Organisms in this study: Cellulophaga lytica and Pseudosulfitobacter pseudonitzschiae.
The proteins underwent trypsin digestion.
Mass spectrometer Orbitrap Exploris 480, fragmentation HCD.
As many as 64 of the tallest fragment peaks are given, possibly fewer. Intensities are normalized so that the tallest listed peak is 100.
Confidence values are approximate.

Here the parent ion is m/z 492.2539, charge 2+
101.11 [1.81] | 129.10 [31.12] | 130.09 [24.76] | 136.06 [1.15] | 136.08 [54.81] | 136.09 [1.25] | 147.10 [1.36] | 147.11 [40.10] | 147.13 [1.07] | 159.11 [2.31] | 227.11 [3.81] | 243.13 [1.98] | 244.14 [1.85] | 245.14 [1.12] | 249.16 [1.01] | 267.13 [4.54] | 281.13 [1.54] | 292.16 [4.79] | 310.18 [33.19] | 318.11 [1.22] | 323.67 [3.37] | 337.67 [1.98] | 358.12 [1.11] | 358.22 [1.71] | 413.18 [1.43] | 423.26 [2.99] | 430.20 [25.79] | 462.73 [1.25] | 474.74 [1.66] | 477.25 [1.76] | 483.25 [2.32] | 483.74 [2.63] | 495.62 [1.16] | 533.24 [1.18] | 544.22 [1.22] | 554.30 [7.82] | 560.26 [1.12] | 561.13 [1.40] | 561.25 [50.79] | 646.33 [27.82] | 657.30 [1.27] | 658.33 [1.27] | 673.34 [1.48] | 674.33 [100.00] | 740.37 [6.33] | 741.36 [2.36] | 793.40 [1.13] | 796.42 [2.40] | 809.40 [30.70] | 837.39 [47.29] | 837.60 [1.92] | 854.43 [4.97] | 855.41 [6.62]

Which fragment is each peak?
147.11 -> y1, 310.18 -> y2, 423.26 -> y3, 554.30 -> y4, 740.37 -> y6, 244.14 -> b2, 430.20 -> b4, 561.25 -> b5, 281.13 -> b5²⁺, 674.33 -> b6, 337.67 -> b6²⁺, 837.39 -> b7, 129.10 -> y1-H2O, 130.09 -> y1-NH3, 292.16 -> y2-H2O, 227.11 -> b2-NH3, 413.18 -> b4-NH3, 544.22 -> b5-NH3, 657.30 -> b6-NH3, 646.33 -> a6, 809.40 -> a7, 483.25 -> precursor-H2O²⁺, 483.74 -> precursor-NH3²⁺, 318.11 -> int(ADM), 101.11 -> imm(K), 136.08 -> imm(Y)

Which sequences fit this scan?
SRADMLYK
Confidence in the match: 99%

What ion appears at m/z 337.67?
Peak at m/z 337.67, assigned b6²⁺: the first 6 residues (SRADML), charge 2+.